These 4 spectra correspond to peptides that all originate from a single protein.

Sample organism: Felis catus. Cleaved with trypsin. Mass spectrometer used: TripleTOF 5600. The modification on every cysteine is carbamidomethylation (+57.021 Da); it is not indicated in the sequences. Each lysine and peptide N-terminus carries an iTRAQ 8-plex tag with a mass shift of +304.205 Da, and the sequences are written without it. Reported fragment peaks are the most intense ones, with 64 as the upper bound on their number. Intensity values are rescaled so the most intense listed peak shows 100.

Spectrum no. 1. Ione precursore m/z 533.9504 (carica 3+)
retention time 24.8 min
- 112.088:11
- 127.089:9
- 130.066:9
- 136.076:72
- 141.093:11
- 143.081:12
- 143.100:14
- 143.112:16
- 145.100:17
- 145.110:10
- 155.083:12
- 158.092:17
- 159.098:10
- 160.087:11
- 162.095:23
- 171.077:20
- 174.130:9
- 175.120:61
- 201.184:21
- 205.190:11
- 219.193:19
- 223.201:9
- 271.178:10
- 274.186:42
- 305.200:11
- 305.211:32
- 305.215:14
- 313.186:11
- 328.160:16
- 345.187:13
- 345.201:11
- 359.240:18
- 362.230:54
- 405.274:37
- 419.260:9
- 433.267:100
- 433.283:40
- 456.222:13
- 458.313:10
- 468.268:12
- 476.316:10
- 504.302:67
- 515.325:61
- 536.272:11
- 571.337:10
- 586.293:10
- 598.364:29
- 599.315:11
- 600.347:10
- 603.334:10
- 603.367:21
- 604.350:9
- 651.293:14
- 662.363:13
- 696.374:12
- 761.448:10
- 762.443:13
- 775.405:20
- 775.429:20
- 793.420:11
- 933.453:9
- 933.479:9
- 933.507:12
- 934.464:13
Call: QAVGDYM[+15.9949]GVALR
Confidence: near certain
Identified fragments: 175.120 = y1, 359.240 = y3, 458.313 = y4, 515.325 = y5, 662.363 = y6, 433.267 = b1, 504.302 = b2, 603.367 = b3, 775.429 = b5, 158.092 = y1-NH3, 271.178 = y2-NH3, 598.364 = y6-CH4SO, 933.479 = y9-CH4SO, 405.274 = a1, 476.316 = a2, 112.088 = immonium R-NH3, 136.076 = immonium Y, 305.211 = intact tag

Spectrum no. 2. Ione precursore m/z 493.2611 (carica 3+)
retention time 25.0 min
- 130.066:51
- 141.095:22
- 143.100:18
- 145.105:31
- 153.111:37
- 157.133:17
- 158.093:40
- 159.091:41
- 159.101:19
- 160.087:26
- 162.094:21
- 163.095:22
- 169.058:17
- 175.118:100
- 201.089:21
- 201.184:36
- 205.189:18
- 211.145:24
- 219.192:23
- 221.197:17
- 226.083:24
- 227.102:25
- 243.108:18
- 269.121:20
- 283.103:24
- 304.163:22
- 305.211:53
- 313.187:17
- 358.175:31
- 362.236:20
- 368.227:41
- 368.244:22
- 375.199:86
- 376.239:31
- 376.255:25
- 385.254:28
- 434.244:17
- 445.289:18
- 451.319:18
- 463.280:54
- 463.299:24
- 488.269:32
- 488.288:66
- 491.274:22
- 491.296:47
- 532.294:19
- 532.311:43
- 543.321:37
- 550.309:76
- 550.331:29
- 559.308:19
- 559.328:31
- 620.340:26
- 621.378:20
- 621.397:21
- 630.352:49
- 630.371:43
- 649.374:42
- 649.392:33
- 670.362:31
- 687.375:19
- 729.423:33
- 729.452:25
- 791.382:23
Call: WEGNQALAER
Confidence: near certain
Identified fragments: 175.118 = y1, 304.163 = y2, 375.199 = y3, 488.288 = y4, 559.328 = y5, 687.375 = y6, 491.296 = b1, 620.340 = b2, 158.093 = y1-NH3, 358.175 = y3-NH3, 670.362 = y6-NH3, 463.299 = a1, 649.374 = a3, 313.187 = int. QAL, 159.091 = immonium W

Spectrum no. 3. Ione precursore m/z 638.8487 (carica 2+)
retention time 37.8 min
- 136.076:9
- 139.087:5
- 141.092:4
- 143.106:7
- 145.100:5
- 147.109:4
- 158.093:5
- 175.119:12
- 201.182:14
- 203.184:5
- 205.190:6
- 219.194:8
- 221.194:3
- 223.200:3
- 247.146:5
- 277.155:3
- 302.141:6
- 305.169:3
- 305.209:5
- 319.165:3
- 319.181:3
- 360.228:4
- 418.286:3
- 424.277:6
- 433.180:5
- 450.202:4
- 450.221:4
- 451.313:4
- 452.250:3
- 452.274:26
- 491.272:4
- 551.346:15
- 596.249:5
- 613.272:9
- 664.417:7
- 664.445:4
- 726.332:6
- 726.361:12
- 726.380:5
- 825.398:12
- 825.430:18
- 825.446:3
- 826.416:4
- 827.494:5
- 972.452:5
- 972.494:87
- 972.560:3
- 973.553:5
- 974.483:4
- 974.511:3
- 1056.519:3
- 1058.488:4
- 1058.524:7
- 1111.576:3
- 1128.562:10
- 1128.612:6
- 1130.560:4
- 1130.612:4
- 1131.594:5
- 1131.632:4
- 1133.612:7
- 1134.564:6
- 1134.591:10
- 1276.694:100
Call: FVLYMGSR
Confidence: near certain
Identified fragments: 175.119 = y1, 450.221 = y4, 613.272 = y5, 726.361 = y6, 825.430 = y7, 452.274 = b1, 551.346 = b2, 664.445 = b3, 827.494 = b4, 158.093 = y1-NH3, 302.141 = y3-NH3, 433.180 = y4-NH3, 596.249 = y5-NH3, 1276.694 = precursor, 136.076 = immonium Y

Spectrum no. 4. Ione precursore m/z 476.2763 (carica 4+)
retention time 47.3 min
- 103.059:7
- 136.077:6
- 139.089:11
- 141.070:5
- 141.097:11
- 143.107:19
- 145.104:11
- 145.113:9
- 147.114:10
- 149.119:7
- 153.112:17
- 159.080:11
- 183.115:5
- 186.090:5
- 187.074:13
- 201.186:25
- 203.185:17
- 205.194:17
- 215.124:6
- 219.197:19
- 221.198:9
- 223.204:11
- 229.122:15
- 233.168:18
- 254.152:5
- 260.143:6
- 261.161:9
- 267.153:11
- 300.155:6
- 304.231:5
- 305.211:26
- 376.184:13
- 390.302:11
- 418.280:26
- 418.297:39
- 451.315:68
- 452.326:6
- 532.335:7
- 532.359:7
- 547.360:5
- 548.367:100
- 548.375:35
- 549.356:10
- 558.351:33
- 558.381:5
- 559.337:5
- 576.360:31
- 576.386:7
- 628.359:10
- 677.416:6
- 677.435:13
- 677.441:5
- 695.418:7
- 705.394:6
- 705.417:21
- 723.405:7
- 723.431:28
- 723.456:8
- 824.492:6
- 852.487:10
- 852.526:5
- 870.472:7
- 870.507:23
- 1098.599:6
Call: LGTFFLDAANPK
Confidence: near certain
Identified fragments: 451.315 = y1, 548.367 = y2, 418.297 = b1, 576.360 = b3, 723.431 = b4, 870.507 = b5, 1098.599 = b7, 705.394 = y10-H2O 2+, 558.351 = b3-H2O, 705.417 = b4-H2O, 852.487 = b5-H2O, 390.302 = a1, 300.155 = int. LDA, 376.184 = int. FLD, 305.211 = intact tag

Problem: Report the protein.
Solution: Laminin subunit alpha 5 (LAMA5, A0ABI7WF80).